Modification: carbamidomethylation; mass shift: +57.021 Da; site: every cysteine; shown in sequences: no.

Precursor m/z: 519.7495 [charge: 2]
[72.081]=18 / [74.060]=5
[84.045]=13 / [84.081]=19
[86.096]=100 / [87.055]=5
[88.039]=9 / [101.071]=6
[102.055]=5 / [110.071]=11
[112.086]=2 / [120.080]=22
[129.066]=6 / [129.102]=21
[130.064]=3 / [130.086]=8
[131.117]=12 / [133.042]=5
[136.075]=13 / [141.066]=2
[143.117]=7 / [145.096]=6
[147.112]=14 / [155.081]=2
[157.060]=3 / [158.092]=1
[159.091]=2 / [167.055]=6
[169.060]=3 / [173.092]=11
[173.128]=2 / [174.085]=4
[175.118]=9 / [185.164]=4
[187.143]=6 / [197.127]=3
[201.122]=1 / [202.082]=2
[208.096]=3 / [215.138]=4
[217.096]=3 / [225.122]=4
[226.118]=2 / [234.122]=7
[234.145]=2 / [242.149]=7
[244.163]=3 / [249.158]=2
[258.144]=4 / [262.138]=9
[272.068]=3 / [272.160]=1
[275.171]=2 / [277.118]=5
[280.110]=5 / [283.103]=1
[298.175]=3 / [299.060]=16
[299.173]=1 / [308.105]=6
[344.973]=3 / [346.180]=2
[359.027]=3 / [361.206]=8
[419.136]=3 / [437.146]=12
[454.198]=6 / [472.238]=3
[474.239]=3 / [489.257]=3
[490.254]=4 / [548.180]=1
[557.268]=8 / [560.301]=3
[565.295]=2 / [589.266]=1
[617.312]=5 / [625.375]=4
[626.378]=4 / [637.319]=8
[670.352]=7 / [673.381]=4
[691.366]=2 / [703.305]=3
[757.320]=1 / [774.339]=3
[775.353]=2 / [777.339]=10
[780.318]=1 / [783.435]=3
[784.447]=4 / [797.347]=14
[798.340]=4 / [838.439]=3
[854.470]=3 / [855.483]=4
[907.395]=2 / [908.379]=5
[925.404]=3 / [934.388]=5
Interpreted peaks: 72.081 (Imm-V) | 84.045 (Imm-E-H2O) | 84.081 (Imm-K-NH3) | 86.096 (Imm-L/I) | 88.039 (Imm-D) | 101.071 (Imm-Q) | 102.055 (Imm-E) | 120.080 (Imm-F) | 129.102 (y1-H2O) | 130.086 (y1-NH3) | 133.042 (Imm-C(cam)) | 147.112 (y1) | 225.122 (b2-NH3) | 242.149 (b2) | 262.138 (y2) | 361.206 (y3) | 419.136 (internal CFE-H2O) | 437.146 (internal CFE) | 454.198 (y7-H2O²⁺) | 472.238 (y4-H2O) | 490.254 (y4) | 637.319 (y5) | 780.318 (y6-NH3) | 797.347 (y6) | 907.395 (y7-H2O) | 908.379 (y7-NH3) | 925.404 (y7)
Sequences that fit:
- IQCFEVDK (99%)
Mods: only the fixed ones
Error: -0.7 ppm
Share of listed intensity explained: 52%
Cleavages seen: 7 of 7
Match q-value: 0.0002
Measured neutral mass: 1037.484 Da

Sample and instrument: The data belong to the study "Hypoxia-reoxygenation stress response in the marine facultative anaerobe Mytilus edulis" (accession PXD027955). The origin of the sample is Mytilus edulis. Sample details: material: digestive gland mitochondria; extract: phosphoprotein enrichment; treatment: hypoxia-reoxygenation (10 min anoxia, 15 min reoxygenation). Digested with trypsin. MS/MS acquired on Q Exactive.